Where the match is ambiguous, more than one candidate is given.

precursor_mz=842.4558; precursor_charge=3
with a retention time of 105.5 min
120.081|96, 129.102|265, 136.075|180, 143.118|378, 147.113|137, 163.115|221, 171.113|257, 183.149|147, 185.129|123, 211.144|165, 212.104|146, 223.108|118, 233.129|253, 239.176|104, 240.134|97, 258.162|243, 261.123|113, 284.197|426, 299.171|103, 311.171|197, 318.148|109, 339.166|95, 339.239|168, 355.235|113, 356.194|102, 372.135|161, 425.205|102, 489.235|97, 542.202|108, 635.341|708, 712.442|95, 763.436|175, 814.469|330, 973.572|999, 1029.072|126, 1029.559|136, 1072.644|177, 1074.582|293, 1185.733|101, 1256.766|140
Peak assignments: 147.113 -> y1 +K | 425.205 -> y3 +YD | 635.341 -> y5 +PL | 763.436 -> y6 +K | 973.572 -> y8 +PI | 1072.644 -> y9 +V | 1185.733 -> y10 +L | 1256.766 -> y11 +A | 1029.072 -> y18^2 | 171.113 -> b2 +GI | 284.197 -> b3 +I | 355.235 -> b4 +A | 129.102 -> y1-H2O | 143.118 -> a2 | 183.149 -> int. PI-CO | 185.129 -> int. IA | 211.144 -> int. PI | 212.104 -> int. NP | 299.171 -> int. IAN | 339.239 -> int. PIK | 372.135 -> int. PNC[Carbamidomethyl] | 489.235 -> int. PLYD | 712.442 -> int. PIKPLY | 136.075 -> imm Y
Best match: GIIANPNC[Carbamidomethyl]STIQALVPIKPLYDK
Assignment confidence: 0.90
Other candidates: nothing close
Mods: carbamidomethylation on C8
Molecular formula: C114H189N29O33S
Calculated mass: 2524.3723 Da
Explained intensity: 68%
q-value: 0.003
Precursor neutral mass: 2524.346 Da

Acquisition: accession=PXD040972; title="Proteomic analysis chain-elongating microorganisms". Sample details: organism: Clostridium kluyveri-dominated enrichment culture; material: cell pellet; medium: mineral medium. The protease used was trypsin. The measurements used Q Exactive as the mass spectrometer and HCD for fragmentation.